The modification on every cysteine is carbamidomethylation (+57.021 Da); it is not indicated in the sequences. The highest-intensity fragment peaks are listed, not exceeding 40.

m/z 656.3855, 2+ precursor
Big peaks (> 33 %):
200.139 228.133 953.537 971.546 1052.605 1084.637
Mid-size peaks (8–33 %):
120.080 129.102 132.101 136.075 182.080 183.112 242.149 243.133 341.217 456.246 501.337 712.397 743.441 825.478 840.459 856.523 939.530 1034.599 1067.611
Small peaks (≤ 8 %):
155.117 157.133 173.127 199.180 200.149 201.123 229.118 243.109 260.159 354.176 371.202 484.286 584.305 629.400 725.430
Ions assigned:
  132.101 y1
  200.139 a2
  201.123 int. LD-28
  228.133 b2
  229.118 int. LD
  242.149 y2-18
  243.109 int. NQ
  243.133 y2-17
  260.159 y2
  341.217 b3
  371.202 int. NQK
  456.246 b4
  484.286 int. LNQK
  501.337 y4
  629.400 y5
  743.441 y6
  856.523 y7
  939.530 b8
  953.537 y8-18
  971.546 y8
  1034.599 b9-18
  1052.605 b9
  1067.611 y9-17
  1084.637 y9
Sequence: NLLDLNQKLQL [99%]
Modified residues: none | Chemical formula: C58H102N16O18 | Calculated monoisotopic mass: 1310.7558 Da | Precursor error: +0.5 ppm | Share of listed intensity explained: 76% | Bond coverage: 9 of 10 | Protein: Bridge-like lipid transfer protein family member 2 (BLTP2, Q14667) | Position in protein: 1850-1860

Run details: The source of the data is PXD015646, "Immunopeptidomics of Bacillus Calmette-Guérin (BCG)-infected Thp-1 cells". Conditions of this sample: organism: Homo sapiens infected with Mycobacterium bovis BCG; strain: THP-1; material: macrophage-like cells (PMA-differentiated); treatment: infection with BCG-GFP; extract: HLA class I-bound peptides (W6/32 immunoprecipitation); fraction: pooled odd HPLC fractions. The analysis was done without digesting the sample with a protease. MS/MS acquired on Orbitrap Fusion Lumos.